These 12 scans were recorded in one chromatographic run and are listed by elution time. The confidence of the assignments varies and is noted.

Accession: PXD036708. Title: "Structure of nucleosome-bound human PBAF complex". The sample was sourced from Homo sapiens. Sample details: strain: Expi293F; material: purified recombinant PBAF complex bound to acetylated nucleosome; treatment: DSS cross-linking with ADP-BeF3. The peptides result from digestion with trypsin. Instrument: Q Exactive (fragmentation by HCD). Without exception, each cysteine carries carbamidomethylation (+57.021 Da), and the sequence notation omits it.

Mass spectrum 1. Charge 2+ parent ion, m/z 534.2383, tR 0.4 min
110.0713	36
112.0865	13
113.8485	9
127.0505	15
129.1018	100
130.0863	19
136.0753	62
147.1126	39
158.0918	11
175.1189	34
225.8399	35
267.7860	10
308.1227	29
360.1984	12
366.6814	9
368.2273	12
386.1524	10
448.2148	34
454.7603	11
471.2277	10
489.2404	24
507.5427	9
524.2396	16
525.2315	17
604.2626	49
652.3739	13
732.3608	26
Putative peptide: unassigned

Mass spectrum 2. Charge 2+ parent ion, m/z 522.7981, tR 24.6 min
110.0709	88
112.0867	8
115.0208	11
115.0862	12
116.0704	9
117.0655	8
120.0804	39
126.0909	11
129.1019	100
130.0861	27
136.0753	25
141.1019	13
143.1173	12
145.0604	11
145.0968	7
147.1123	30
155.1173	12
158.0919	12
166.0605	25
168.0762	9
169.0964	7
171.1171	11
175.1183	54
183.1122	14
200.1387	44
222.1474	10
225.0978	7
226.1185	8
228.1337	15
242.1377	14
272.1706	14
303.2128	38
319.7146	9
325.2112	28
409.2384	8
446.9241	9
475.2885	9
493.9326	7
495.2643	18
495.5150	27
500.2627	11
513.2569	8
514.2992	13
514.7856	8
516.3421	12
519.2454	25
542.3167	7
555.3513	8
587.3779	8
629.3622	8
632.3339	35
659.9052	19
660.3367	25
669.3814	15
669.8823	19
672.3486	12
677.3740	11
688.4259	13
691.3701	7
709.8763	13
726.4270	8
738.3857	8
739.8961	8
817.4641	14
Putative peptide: none found

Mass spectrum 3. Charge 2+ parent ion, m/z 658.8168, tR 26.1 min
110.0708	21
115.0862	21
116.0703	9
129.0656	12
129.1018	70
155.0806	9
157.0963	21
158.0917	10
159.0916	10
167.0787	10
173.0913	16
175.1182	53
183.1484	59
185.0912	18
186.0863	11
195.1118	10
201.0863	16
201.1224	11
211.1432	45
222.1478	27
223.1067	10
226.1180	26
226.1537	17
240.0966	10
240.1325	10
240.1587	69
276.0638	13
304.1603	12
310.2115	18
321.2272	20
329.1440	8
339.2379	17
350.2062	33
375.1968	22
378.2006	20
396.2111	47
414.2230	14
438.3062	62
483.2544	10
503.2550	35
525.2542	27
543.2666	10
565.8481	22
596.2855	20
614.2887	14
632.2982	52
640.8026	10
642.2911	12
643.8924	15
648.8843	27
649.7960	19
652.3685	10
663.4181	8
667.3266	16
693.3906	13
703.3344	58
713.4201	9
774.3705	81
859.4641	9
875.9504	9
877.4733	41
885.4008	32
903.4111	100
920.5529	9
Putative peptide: QEARRDEGEAR - about even
Fragment ions:
mz,ion
175.1182,y1
885.4008,b7
375.1968,y3
158.0917,y1-NH3
240.0966,b2-H2O
329.1440,b3

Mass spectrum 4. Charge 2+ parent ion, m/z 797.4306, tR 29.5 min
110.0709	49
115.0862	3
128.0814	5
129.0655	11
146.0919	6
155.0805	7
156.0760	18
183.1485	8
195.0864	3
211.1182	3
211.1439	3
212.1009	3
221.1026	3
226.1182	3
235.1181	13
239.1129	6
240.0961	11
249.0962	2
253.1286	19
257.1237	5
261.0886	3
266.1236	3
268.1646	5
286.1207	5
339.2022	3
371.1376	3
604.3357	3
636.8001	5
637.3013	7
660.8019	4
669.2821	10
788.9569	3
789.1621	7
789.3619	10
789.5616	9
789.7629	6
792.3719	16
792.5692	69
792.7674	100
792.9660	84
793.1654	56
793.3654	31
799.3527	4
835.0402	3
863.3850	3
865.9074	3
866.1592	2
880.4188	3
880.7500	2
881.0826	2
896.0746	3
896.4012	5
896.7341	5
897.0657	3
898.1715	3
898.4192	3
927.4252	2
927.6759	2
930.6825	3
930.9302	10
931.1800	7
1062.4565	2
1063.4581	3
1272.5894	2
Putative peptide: no peptide assigned

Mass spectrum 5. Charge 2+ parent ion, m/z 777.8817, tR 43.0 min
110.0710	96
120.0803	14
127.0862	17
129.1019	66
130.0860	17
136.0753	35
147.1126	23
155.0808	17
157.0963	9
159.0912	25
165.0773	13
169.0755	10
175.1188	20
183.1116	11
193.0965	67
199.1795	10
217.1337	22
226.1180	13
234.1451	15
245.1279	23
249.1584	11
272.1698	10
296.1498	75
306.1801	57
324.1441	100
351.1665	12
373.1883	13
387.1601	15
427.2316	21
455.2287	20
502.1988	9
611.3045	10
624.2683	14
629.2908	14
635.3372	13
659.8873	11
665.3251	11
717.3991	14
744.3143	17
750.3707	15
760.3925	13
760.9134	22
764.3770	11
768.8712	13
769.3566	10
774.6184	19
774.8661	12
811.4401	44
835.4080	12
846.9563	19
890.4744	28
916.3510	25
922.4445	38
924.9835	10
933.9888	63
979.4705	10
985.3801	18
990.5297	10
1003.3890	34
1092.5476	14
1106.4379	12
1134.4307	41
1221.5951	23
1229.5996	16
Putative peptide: unidentified

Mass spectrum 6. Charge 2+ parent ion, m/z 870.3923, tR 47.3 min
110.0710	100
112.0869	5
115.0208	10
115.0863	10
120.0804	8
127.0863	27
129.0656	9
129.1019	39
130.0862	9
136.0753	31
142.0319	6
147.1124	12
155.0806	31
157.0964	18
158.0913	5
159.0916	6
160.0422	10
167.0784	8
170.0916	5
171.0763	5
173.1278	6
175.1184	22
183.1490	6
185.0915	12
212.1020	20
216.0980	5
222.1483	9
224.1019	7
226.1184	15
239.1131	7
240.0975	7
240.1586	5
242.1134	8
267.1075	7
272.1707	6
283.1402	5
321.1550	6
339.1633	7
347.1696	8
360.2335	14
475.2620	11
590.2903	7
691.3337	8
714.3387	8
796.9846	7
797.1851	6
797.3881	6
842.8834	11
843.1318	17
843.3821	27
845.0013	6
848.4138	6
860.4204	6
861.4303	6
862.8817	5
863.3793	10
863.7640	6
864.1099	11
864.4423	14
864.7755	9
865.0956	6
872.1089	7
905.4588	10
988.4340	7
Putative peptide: no reliable match

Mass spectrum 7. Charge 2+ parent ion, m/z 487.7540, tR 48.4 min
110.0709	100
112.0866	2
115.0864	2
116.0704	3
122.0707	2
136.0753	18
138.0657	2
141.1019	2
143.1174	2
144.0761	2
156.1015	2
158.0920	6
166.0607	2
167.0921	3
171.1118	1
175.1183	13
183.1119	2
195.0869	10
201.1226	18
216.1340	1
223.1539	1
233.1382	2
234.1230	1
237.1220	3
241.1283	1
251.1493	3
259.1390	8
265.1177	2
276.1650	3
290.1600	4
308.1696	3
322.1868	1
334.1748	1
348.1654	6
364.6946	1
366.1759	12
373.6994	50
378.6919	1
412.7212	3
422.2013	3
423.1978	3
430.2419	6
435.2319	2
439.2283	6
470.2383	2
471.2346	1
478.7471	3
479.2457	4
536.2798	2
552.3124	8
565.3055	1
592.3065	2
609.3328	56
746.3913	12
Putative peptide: unidentified

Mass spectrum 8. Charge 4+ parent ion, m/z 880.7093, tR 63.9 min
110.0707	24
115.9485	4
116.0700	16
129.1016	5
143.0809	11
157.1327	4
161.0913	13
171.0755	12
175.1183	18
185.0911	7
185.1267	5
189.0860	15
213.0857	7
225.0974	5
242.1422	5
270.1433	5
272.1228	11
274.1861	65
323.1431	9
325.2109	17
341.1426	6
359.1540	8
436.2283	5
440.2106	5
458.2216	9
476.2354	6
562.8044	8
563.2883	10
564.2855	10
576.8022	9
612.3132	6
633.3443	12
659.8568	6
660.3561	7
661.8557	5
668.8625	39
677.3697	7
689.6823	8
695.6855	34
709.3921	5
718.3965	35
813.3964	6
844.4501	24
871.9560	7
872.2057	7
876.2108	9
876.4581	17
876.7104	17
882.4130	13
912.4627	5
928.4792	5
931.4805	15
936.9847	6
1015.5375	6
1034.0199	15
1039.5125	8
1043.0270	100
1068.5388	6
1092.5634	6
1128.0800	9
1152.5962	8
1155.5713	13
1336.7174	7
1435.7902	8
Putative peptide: SVSPSPVPLSSNYIAQISNGQQLMSQPQLHRR - about even
Fragment ions:
mz,ion
110.0707,imm H
175.1183,y1
633.3443,y10++
576.8022,y9++
458.2216,b5
440.2106,b5-H2O

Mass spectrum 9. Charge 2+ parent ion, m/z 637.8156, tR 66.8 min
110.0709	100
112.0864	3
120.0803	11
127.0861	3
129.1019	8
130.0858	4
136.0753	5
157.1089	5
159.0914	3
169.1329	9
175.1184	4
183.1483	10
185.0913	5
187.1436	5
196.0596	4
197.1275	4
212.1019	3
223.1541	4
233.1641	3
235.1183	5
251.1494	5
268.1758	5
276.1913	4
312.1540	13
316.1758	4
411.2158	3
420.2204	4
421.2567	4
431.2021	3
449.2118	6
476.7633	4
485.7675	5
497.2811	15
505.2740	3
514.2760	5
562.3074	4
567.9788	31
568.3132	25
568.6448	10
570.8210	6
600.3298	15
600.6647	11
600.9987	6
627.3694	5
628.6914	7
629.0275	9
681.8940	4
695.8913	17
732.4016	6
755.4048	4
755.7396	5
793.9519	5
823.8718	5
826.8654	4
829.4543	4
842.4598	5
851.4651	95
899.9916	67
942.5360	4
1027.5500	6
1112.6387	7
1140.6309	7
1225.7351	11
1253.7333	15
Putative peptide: no peptide assigned

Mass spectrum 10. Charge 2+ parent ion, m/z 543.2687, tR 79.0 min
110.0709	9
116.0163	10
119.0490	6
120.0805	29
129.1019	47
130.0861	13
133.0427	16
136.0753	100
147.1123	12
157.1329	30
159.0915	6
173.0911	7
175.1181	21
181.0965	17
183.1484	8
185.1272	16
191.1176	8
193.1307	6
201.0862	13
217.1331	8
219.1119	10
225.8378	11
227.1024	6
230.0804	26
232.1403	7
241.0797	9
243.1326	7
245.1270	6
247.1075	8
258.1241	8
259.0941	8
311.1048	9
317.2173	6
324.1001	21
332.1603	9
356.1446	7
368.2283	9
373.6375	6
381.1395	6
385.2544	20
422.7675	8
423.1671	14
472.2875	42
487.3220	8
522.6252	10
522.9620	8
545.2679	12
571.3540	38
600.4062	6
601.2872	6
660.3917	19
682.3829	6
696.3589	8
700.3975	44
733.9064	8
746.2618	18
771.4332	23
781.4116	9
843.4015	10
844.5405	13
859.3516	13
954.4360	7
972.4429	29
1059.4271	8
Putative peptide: not identified

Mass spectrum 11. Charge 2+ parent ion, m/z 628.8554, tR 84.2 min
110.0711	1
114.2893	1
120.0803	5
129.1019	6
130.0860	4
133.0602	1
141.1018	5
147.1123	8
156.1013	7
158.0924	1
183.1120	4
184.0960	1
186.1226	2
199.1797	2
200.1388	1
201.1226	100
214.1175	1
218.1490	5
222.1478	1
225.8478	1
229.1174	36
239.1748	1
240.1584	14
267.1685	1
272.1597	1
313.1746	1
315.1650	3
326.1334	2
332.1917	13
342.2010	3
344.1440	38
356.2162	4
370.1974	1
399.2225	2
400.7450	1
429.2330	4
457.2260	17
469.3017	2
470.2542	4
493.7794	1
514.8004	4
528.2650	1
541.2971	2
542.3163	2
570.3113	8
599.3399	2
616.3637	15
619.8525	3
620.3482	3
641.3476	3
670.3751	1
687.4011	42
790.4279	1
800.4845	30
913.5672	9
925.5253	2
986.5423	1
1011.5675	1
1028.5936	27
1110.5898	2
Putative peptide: no confident match

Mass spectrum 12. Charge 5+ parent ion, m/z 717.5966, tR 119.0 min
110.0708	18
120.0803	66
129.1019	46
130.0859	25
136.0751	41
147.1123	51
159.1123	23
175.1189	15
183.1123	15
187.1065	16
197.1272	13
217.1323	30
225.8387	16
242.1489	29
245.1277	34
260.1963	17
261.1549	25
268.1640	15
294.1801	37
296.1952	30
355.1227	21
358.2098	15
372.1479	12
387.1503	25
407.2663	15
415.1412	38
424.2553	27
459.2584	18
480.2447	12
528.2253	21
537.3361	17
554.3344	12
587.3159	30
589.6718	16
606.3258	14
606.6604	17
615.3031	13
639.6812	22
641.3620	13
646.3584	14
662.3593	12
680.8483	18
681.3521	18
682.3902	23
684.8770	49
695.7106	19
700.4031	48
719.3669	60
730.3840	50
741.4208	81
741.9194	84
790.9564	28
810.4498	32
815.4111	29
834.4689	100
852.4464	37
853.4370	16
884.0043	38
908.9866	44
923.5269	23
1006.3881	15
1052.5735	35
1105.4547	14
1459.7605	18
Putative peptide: unidentified